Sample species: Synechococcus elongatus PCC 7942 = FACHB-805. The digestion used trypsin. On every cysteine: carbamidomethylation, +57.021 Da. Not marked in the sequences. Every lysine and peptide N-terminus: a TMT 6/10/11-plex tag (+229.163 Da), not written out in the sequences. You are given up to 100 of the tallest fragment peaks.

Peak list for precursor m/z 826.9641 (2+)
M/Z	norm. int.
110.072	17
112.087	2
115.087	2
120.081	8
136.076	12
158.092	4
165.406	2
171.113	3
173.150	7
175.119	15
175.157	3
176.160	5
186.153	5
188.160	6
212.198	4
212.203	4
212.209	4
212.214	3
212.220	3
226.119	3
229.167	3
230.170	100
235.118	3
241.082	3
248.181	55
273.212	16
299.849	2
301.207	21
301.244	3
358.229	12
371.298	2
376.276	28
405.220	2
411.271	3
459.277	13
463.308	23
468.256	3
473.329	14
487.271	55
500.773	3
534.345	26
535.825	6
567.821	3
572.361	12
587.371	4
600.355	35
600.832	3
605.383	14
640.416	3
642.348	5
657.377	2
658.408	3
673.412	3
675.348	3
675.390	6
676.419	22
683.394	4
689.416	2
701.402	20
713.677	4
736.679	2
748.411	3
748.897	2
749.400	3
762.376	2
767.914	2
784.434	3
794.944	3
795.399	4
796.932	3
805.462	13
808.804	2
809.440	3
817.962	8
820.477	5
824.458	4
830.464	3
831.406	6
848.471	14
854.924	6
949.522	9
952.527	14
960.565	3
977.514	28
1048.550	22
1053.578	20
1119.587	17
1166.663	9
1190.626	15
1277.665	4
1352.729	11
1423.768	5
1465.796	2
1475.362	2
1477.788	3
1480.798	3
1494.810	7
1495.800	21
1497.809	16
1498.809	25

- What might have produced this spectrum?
  AGEITFEAAASK [0.99]

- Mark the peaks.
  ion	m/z
y1 +K	376.276
y2 +S	463.308
y3 +A	534.345
y4 +A	605.383
y5 +A	676.419
y6 +E	805.462
y7 +F	952.527
y8 +T	1053.578
y9 +I	1166.663
y11 +GE	1352.729
b1 +A	301.207
b2 +G	358.229
b3 +E	487.271
b4 +I	600.355
b5 +T	701.402
b6 +F	848.471
b7 +E	977.514
b8 +A	1048.550
b9 +A	1119.587
b10 +A	1190.626
b11 +S	1277.665
y4-H2O	587.371
y5-H2O	658.408
y7-NH3++	468.256
b5-H2O	683.394
b6-H2O	830.464
a1	273.212
a3	459.277
a4	572.361
a5	673.412
a6	820.477
a7	949.522
precursor-H2O++	817.962
F immonium	120.081
intact tag	230.170

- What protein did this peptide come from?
  Twitching motility protein (Synpcc7942_2070, Q31LG9), residues 333 to 344; the same sequence is also encoded elsewhere (other genes: 1).

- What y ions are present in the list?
  y1, y2, y3, y4, y5, y6, y7, y8, y9 and y11.

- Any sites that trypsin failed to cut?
  Zero.